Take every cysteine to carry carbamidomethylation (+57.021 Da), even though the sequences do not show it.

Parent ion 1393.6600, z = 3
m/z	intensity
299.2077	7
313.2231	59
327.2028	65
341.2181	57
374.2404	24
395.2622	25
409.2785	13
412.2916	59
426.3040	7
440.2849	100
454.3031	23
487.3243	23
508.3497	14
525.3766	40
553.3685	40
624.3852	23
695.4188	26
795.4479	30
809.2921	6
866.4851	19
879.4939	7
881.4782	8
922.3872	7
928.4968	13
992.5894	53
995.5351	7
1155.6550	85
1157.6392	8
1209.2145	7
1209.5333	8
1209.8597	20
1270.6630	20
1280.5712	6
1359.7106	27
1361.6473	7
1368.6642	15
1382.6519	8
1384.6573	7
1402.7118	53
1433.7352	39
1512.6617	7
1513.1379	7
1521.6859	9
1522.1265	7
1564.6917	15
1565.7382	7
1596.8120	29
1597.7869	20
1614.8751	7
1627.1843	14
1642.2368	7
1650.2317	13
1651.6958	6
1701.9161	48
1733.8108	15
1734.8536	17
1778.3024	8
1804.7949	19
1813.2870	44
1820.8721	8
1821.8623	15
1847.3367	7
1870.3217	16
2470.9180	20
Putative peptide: LGGIVLPNDGQCHLENNMYTMSHYYDYPSIAHLVQK at M+1
How sure: 0.90
Close rivals: none
PTMs: only the fixed ones
Chemical formula: C185H277N49O56S3
Matched intensity: 60%
Protein match: Integrin beta-1 (ITGB1, P05556)
Location: 290-325
Organism: Homo sapiens
Measured neutral mass: 4177.958 Da (M+1 peak)
Fragment ions: 313.2231 a4, 327.2028 internal-GGIV, 341.2181 b4, 374.2404 y3, 412.2916 a5, 440.2849 b5, 487.3243 y4, 525.3766 a6, 553.3685 b6, 624.3852 y5, 695.4188 y6, 879.4939 b9, 992.5894 y9, 1155.6550 y10, 1270.6630 y11, 1361.6473 b13, 1433.7352 y12, 1596.8120 y13, 1642.2368 b28++, 1650.2317 y27++, 1804.7949 y30-NH3++, 1813.2870 y30++, 1820.8721 y15, 1821.8623 y15 M+1

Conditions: The sample analysed here came from Homo sapiens. Experimental condition: strain: OVISE; material: cultured cells; genotype: ARID1A mutant with tet-inducible wild-type ARID1A; treatment: doxycycline (ARID1A induction); dose: 1 µg/ml; time: 96 h; medium: RPMI 1640 with 10% fetal calf serum. Proteolysis was carried out with trypsin. For these spectra the fragmentation method was HCD.